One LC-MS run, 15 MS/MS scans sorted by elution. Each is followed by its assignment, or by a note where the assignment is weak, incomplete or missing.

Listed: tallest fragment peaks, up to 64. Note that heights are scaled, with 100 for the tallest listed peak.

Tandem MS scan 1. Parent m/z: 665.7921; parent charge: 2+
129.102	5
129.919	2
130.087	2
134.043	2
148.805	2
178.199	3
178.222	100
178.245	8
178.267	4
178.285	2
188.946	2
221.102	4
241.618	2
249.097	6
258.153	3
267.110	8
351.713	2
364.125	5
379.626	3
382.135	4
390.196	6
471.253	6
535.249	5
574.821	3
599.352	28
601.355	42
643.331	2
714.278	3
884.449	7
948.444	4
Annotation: 535.249 y5+ | 948.444 y9+ | 267.110 b2+ | 382.135 b3+ | 129.102 y1-H2O+ | 130.087 y1-NH3+ | 471.253 y5-CH4SO+ | 884.449 y9-CH4SO+ | 249.097 b2-H2O+ | 364.125 b3-H2O+
Candidates, best first:
* EHDPNTTPM[Oxidation]GSK picked at isotope +1	80%

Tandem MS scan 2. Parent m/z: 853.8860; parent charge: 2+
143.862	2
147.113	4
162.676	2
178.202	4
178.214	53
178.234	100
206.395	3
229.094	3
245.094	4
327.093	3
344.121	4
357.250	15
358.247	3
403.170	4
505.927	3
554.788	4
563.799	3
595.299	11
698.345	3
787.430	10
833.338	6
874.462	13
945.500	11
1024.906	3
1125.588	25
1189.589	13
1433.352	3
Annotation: 147.113 y1+ | 357.250 y3+ | 787.430 y8+ | 874.462 y9+ | 945.500 y10+ | 1189.589 y12+ | 595.299 y12++ | 1125.588 y12-CH4SO+ | 344.121 internal NND
Candidates, best first:
* SSNNDPM[Oxidation]ASGSASQPLK	90%
Modifications: oxidation on M7
Chemical formula: C67H111N21O29S
Peptide ends: one end was not made by the enzyme
Stretches of unproven order: S1-D5, P6-M7, G10-Q14, P15-L16

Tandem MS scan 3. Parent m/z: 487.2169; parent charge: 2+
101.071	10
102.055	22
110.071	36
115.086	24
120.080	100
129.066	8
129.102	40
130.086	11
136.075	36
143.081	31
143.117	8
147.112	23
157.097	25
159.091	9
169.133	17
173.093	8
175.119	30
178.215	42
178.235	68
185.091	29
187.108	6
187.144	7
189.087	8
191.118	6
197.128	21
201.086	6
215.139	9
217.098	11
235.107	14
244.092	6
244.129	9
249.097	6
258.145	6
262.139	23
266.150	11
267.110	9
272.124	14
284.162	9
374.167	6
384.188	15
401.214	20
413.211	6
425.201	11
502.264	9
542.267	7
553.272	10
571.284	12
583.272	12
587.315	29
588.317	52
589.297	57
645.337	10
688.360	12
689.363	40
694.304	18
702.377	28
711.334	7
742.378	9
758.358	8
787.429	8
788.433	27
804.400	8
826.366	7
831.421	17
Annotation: 147.112 y1+ | 262.139 y2+ | 425.201 y3+ | 583.272 y5+ | 711.334 y6+ | 826.366 y7+ | 129.102 y1-H2O+ | 130.086 y1-NH3+ | 244.129 y2-H2O+ | 694.304 y6-NH3+ | 235.107 a2+ | 101.071 Q immonium | 120.080 F immonium | 136.075 Y immonium
Candidates, best first:
* FDQGTYDK	90%
Modifications: none
Chemical formula: C43H60N10O16
Peptide ends: one end was not made by the enzyme
Stretches of unproven order: G4-T5

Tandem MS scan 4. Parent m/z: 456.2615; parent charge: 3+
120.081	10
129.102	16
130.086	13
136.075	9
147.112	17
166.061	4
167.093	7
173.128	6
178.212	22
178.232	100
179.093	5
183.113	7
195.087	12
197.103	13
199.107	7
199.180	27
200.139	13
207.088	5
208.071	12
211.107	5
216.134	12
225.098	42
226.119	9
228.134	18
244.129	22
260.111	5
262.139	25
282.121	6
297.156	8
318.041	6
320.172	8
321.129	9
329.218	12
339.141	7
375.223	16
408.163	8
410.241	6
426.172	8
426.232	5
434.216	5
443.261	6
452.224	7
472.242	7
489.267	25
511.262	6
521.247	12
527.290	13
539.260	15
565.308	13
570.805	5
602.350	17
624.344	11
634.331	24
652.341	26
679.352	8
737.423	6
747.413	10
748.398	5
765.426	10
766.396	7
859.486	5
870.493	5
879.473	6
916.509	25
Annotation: 147.112 y1+ | 262.139 y2+ | 375.223 y3+ | 489.267 y4+ | 602.350 y5+ | 859.486 y8+ | 916.509 y9+ | 527.290 y10++ | 570.805 y11++ | 565.308 b6+ | 652.341 b7+ | 765.426 b8+ | 129.102 y1-H2O+ | 130.086 y1-NH3+ | 244.129 y2-H2O+ | 472.242 y4-NH3+ | 634.331 b7-H2O+ | 747.413 b8-H2O+ | 199.180 a2+ | 624.344 a7+ | 282.121 internal SHG | 339.141 internal SHGG
Candidates, best first:
* LISHGGSLLNLS[Formyl]K	90%
Modifications: formylation on S12
Chemical formula: C60H103N17O19
Stretches of unproven order: none

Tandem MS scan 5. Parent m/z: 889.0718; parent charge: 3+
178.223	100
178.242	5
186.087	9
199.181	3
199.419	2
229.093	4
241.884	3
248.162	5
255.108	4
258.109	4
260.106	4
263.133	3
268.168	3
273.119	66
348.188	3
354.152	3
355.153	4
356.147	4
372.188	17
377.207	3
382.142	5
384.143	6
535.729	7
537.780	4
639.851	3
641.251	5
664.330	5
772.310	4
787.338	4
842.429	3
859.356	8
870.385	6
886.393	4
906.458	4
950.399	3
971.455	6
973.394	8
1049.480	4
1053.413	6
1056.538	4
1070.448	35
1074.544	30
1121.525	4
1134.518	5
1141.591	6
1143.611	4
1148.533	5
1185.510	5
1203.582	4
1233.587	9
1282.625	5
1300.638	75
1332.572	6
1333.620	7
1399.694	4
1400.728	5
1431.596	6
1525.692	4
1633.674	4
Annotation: 772.310 y6+ | 859.356 y7+ | 973.394 y8+ | 1070.448 y9+ | 535.729 y9++ | 1431.596 y12+ | 348.188 b3+ | 842.429 b8+ | 971.455 b9+ | 1134.518 b10+ | 1233.587 b11+ | 1053.413 y9-NH3+
Candidates, best first:
* LAYVNGSHEYVVFDPNSDESHER picked at isotope +1	90%
Modifications: none
Chemical formula: C116H166N32O41
Stretches of unproven order: L1-Y3, V4-H8, V12-D14, D18-R23

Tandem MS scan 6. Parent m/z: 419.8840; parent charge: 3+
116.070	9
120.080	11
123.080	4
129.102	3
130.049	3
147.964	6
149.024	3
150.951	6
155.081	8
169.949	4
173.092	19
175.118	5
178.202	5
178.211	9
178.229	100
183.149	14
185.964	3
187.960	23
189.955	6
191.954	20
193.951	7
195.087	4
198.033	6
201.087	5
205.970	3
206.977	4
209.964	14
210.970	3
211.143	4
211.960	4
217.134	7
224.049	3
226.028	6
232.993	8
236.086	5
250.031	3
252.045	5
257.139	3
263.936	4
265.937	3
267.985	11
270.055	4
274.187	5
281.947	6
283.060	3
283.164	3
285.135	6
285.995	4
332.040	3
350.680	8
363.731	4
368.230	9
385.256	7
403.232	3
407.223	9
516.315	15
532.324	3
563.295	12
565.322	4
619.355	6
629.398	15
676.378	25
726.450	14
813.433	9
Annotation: 385.256 y3+ | 532.324 y4+ | 619.355 y5+ | 676.378 y6+ | 813.433 y7+ | 407.223 y7++ | 201.087 b2+ | 368.230 y3-NH3+ | 173.092 a2+ | 120.080 F immonium
Candidates, best first:
* AEPFHGSFPRL	99%
Modifications: none
Chemical formula: C59H84N16O15
Peptide ends: one end was not made by the enzyme
Stretches of unproven order: A1-E2, P3-F4, P9-L11

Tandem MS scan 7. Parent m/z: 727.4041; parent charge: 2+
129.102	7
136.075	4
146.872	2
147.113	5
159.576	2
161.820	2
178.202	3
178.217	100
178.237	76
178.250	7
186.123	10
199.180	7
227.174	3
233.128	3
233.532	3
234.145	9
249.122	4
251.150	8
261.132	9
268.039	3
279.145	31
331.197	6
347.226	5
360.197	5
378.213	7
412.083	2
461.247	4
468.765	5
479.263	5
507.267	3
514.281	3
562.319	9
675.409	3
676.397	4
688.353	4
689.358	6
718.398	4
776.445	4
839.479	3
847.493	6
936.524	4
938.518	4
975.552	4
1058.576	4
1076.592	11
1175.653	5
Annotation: 147.113 y1+ | 234.145 y2+ | 347.226 y3+ | 562.319 y6+ | 675.409 y7+ | 776.445 y8+ | 847.493 y9+ | 975.552 y10+ | 1076.592 y11+ | 1175.653 y12+ | 279.145 b2+ | 378.213 b3+ | 479.263 b4+ | 129.102 y1-H2O+ | 1058.576 y11-H2O+ | 261.132 b2-H2O+ | 360.197 b3-H2O+ | 461.247 b4-H2O+ | 251.150 a2+ | 718.398 p-H2O++
Candidates, best first:
* [Formyl]-IHVTQATLGTGLSK	90%
Modifications: formylation on the N-terminus
Chemical formula: C63H108N18O21
Stretches of unproven order: I1-H2, G9-G11

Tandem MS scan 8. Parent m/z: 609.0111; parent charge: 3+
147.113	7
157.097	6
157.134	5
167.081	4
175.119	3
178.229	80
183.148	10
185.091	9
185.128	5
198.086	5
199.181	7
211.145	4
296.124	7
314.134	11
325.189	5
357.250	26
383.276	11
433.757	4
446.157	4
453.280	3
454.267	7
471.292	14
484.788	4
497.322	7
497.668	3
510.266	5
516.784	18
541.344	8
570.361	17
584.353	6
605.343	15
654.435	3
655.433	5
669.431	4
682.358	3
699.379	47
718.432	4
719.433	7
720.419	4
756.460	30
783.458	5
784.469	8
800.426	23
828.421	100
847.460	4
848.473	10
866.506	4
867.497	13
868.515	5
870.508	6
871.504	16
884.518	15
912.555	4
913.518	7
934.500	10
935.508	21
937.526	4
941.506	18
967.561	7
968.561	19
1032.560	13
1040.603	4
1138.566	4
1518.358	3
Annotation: 147.113 y1+ | 357.250 y3+ | 471.292 y4+ | 570.361 y5+ | 669.431 y6+ | 756.460 y7+ | 884.518 y8+ | 383.276 b3+ | 497.322 b4+ | 584.353 b5+ | 699.379 b6+ | 828.421 b7+ | 941.506 b8+ | 453.280 y4-H2O+ | 454.267 y4-NH3+ | 866.506 y8-H2O+ | 867.497 y8-NH3+ | 433.757 y8-H2O++ | 682.358 b6-NH3+ | 800.426 a7+ | 183.148 internal PI-CO | 211.145 internal PI | 325.189 internal NPI
Candidates, best first:
* RIINSDEIQSVVNPIK	99%
Modifications: none
Chemical formula: C79H137N23O26
Peptide ends: one end was not made by the enzyme
Stretches of unproven order: R1-I3, P14-I15

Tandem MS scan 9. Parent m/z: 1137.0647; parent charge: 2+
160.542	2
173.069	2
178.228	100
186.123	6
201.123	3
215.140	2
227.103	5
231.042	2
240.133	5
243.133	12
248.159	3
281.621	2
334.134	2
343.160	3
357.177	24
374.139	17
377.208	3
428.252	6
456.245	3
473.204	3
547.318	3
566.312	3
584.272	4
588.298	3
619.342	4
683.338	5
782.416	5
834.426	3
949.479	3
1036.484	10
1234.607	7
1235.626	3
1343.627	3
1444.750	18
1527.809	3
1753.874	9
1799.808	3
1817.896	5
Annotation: 248.159 y2+ | 377.208 y3+ | 547.318 y5+ | 834.426 y8+ | 1036.484 y10+ | 1234.607 y12+ | 1444.750 y14+ | 1817.896 y17+ | 243.133 b2+ | 357.177 b3+ | 456.245 b4+ | 215.140 a2+ | 428.252 a4+ | 343.160 internal ENV | 374.139 internal PEM[Oxidation] | 473.204 internal VPEM[Oxidation] | 584.272 internal PEM[Oxidation]PL
Candidates, best first:
* IENVPEM[Oxidation]PLVVSDSAEAVEKT	99%
Modifications: oxidation on M7
Chemical formula: C97H161N23O37S
Peptide ends: one end was not made by the enzyme
Stretches of unproven order: I1-E2, P5-M7, P8-L9, S12-D13, S14-E16, A17-V18, K20-T21

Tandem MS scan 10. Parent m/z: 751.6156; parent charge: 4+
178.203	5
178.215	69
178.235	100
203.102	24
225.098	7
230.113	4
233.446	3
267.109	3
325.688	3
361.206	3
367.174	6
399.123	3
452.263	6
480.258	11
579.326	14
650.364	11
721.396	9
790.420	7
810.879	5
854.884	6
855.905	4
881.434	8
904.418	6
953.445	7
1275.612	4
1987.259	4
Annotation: 203.102 y2+ | 854.884 y15++ | 225.098 b2+ | 367.174 b4+ | 480.258 b5+ | 579.326 b6+ | 650.364 b7+ | 325.688 b7++ | 721.396 b8+ | 361.206 b8++ | 881.434 b9+ | 953.445 y17-NH3++ | 452.263 a5+ | 230.113 internal SAA
Candidates, best first:
* HSAALVAAC[Carbamidomethyl]ISTIEHSTWNESNHGKVPS	90%
Modifications: carbamidomethylation on C9
Chemical formula: C128H199N39O43S
Peptide ends: one end was not made by the enzyme
Stretches of unproven order: H1-S2, I10-I13, E14-V26, P27-S28

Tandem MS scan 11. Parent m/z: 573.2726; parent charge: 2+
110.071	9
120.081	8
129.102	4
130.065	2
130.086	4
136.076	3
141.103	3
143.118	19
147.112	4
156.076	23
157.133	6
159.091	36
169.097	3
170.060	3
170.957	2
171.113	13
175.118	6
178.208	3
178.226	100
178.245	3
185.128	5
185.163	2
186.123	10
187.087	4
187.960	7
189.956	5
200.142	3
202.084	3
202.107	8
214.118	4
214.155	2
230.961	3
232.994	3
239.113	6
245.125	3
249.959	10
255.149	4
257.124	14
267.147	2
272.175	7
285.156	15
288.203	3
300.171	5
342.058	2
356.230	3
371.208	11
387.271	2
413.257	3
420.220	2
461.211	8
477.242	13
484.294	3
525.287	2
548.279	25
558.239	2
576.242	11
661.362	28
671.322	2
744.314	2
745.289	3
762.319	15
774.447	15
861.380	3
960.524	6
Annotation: 156.076 y1+ | 257.124 y2+ | 461.211 y4+ | 576.242 y5+ | 762.319 y6+ | 861.380 y7+ | 171.113 b2+ | 285.156 b3+ | 239.113 y2-H2O+ | 744.314 y6-H2O+ | 267.147 b3-H2O+ | 143.118 a2+ | 110.071 H immonium | 120.081 F immonium | 159.091 W immonium
Candidates, best first:
* GLNVWDGFTH	99%
Modifications: none
Chemical formula: C53H72N14O15
Peptide ends: one end was not made by the enzyme
Stretches of unproven order: G1-L2, G7-F8

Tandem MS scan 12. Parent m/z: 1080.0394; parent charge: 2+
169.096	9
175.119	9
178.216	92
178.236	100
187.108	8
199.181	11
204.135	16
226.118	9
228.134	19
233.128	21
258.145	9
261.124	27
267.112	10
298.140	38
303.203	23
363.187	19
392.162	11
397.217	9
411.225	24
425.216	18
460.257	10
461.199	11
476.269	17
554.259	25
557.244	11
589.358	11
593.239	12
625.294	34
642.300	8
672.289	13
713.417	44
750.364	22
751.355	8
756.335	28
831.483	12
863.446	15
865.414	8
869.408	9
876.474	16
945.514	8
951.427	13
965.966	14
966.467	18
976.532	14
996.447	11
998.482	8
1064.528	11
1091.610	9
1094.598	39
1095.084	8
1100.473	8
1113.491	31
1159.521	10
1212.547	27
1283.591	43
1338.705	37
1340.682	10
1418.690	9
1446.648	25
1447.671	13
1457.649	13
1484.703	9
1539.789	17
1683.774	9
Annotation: 204.135 y2+ | 303.203 y3+ | 713.417 y7+ | 876.474 y8+ | 425.216 b4+ | 554.259 b5+ | 625.294 b6+ | 756.335 b7+ | 869.408 b8+ | 1113.491 b10+ | 557.244 b10++ | 1212.547 b11+ | 1283.591 b12+ | 642.300 b12++ | 1446.648 b13+ | 187.108 y2-NH3+ | 397.217 a4+ | 298.140 internal PAE | 411.225 internal PAEI
Candidates, best first:
* TSVHEAMLEDVAYPAEIVGK	99%
Modifications: none
Chemical formula: C95H151N23O32S
Peptide ends: one end was not made by the enzyme
Stretches of unproven order: T1-H4, E9-D10, P14-I17, G19-K20

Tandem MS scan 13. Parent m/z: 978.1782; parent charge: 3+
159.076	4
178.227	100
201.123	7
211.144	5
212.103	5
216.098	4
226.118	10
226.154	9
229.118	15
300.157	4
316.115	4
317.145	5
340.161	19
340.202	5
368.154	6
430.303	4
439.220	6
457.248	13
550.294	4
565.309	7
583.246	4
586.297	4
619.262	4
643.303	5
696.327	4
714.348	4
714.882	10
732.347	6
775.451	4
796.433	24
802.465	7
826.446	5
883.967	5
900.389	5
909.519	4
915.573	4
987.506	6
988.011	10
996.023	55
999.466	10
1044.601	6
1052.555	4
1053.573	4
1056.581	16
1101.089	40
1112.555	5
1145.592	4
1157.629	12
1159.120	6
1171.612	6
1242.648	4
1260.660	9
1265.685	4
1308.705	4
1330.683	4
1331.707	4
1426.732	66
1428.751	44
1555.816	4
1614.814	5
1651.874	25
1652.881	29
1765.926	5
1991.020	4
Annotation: 457.248 y5+ | 586.297 y6+ | 796.433 y8+ | 909.519 y9+ | 1056.581 y10+ | 1171.612 y11+ | 1242.648 y12+ | 1426.732 y14+ | 1651.874 y16+ | 826.446 y16++ | 1765.926 y17+ | 1991.020 y19+ | 996.023 y19++ | 1052.555 y20++ | 1101.089 y21++ | 1157.629 y22++ | 1308.705 y25++ | 159.076 b2+ | 317.145 b4+ | 619.262 b7+ | 732.347 b8+ | 987.506 y19-NH3++ | 212.103 b3-H2O+ | 714.348 b8-H2O+ | 211.144 internal LP | 216.098 internal SQ | 226.118 internal PQ | 226.154 internal PK | 300.157 internal LEG | 340.161 internal PQN | 550.294 internal PLPQN | 565.309 internal PQNPK | 988.011 y19-NH3++ iso1 | 1652.881 y16+ iso1
Candidates, best first:
* ASASSSQLPLPQNPKPSADFLPLEGGPAR	99%
Modifications: none
Chemical formula: C129H206N36O42
Peptide ends: one end was not made by the enzyme
Stretches of unproven order: A1-S2, A3-S4, S5-Q7, P11-Q12, P14-K15, P16-S17, P22-L23, G25-R29

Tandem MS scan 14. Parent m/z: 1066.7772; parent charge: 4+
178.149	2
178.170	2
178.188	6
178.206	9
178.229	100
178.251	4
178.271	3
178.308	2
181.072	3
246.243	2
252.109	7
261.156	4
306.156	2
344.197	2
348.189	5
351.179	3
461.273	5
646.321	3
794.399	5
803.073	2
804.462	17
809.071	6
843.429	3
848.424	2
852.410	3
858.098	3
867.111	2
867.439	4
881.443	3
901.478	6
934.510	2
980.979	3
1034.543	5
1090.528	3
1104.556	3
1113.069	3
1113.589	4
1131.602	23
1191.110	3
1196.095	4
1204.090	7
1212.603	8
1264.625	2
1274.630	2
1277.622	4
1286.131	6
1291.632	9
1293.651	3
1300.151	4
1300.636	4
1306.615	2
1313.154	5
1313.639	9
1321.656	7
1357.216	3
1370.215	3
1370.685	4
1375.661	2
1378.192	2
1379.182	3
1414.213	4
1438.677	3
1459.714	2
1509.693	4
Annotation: 261.156 y3+ | 348.189 y4+ | 461.273 y5+ | 804.462 y8+ | 1034.543 y10+ | 1131.602 y11+ | 1291.632 y12+ | 646.321 y12++ | 1438.677 y13+ | 1509.693 y14+ | 181.072 b1+ | 252.109 b2+ | 351.179 b3+ | 1212.603 b23++ | 1286.131 b24++ | 1321.656 b25++ | 881.443 b25+++ | 1378.192 b26++ | 1113.589 y11-H2O+ | 1204.090 b23-NH3++ | 1277.622 b24-NH3++ | 1313.154 b25-NH3++ | 344.197 internal PFV
Candidates, best first:
* [Carbamyl]-HAVLGAANSRPDLILTGHQDNAEFALAM[Oxidation]C[Carbamidomethyl]PTEPFVLSGGK	35%

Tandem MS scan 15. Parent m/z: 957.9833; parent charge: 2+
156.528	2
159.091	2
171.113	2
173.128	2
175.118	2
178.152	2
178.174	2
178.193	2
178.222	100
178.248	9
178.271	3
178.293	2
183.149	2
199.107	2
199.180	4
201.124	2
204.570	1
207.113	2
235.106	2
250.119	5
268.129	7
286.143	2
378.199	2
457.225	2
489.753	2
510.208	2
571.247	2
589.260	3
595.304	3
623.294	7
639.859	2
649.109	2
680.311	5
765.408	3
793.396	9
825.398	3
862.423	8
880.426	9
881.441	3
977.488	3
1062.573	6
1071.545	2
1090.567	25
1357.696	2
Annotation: 825.398 y8+ | 510.208 b4+ | 623.294 b5+ | 680.311 b6+ | 793.396 b7+ | 880.426 b8+ | 977.488 b9+ | 1090.567 b10+ | 201.124 y2-H2O+ | 862.423 b8-H2O+ | 1357.696 b13-H2O+ | 765.408 a7+ | 1062.573 a10+ | 159.091 W immonium
Candidates, best first:
* AWDHLGLSPIPTSFSSLS	90%
Modifications: none
Chemical formula: C88H131N21O27
Peptide ends: one end was not made by the enzyme
Stretches of unproven order: A1-H4, P11-S18

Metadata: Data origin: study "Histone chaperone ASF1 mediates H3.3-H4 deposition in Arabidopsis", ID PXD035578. Organism(s): Arabidopsis thaliana. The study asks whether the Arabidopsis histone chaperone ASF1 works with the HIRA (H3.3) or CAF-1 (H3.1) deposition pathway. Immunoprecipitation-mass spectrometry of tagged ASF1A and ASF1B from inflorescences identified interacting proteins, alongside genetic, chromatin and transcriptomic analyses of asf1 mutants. Recorded for this sample: strain: Col-0; method: IP-MS, 140 min gradient, Orbitrap. Peptides were produced with trypsin as the protease. Ions fragmented via HCD.